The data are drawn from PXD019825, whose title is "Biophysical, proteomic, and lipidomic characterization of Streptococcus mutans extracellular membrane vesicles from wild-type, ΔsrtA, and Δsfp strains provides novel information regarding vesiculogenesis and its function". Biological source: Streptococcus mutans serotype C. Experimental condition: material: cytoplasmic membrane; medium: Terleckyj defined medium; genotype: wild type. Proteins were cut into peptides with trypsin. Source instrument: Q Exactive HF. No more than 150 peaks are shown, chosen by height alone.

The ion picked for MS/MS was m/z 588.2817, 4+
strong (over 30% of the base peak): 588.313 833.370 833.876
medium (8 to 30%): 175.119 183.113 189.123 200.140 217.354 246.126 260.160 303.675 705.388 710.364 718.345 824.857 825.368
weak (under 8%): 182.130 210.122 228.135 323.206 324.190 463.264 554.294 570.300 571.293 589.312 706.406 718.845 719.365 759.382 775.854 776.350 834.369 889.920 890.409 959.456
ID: QVLAC[+57.0215]LN[+0.9840]DYYRQDNANVHR
Estimated probability: 0.35
Next best: another sequence or form - 0.65
Assignments:
- 833.370: y13++
- 833.876: y13++ iso1
- 200.140: a2
- 175.119: y1
- 718.345: y11++
- 824.857: y13-NH3++
- 710.364: y6
- 718.845: y11++ iso1
- 776.350: y12++ iso1
- 889.920: y14++
- 228.135: b2
- 775.854: y12++
- 324.190: b3-NH3
- 323.206: b3-H2O
- 210.122: b2-H2O